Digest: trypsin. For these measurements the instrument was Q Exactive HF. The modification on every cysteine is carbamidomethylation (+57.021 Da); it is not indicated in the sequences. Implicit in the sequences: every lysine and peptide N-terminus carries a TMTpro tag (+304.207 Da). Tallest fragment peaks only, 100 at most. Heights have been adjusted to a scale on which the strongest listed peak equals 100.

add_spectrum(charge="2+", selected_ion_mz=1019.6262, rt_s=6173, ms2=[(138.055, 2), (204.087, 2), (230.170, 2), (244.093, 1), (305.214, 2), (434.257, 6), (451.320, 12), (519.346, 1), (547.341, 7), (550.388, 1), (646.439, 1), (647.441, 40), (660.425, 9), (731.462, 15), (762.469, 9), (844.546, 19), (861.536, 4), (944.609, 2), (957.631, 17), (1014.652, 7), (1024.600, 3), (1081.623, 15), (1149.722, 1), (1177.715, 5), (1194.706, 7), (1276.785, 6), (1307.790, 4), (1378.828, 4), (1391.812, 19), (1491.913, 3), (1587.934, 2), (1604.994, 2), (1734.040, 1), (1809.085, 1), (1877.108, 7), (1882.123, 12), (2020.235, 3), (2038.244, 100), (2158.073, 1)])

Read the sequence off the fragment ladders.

The neutral mass of the precursor (m/z 1019.6262, 2+) is 2037.238 Da.

y series, reading in from the C-terminus, initial value water plus a proton (19.018):
y1 451.320: +432.302 = K(+304.21)
y2 550.388: +99.068 = V
y3 647.441: +97.053 = P
y4 762.469: +115.028 = D
y5 861.536: +99.067 = V
y6 1024.600: +163.064 = Y
y7 1081.623: +57.023 = G
y8 1194.706: +113.083 = L/I
y9 1307.790: +113.084 = L/I
y10 1378.828: +71.038 = A
y11 1491.913: +113.085 = L/I
y12 1604.994: +113.081 = L/I
Step from the last y ion to MH+: 433.25 = E with the terminal +304.21

b ions read from the N-terminal end; the starting point is a proton (1.007):
b1 434.257: +433.250 = E with the terminal +304.21
b2 547.341: +113.084 = L/I
b3 660.425: +113.084 = L/I
b4 731.462: +71.037 = A
b5 844.546: +113.084 = L/I
b6 957.631: +113.085 = L/I
b7 1014.652: +57.021 = G
b8 1177.715: +163.063 = Y
b9 1276.785: +99.070 = V
b10 1391.812: +115.027 = D
b12 1587.934: +196.122 = a mass that would fit P + V
From the end of the b ladder to the whole peptide (MH+, less water): 432.30 = K(+304.21)

The peptide EILALIGYVDPVK is the match, with a theoretical mass of 2037.237 Da. The masses do not tell L from I, so that choice is not read from the ladders.

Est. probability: 99%
Matched peaks: 2038.244 [precursor], 647.441 [y3], 844.546 [b5], 1391.812 [b10], 957.631 [b6], 1081.623 [y7], 731.462 [b4], 451.320 [y1], 762.469 [y4], 660.425 [b3], 1194.706 [y8], 1014.652 [b7], 547.341 [b2], 434.257 [b1], 1276.785 [b9], 1177.715 [b8], 1307.790 [y9], 1378.828 [y10], 861.536 [y5], 1024.600 [y6], 1491.913 [y11], 1604.994 [y12], 1587.934 [b12], 305.214 [tag ion], 1149.722 [a8], 519.346 [a2], 550.388 [y2]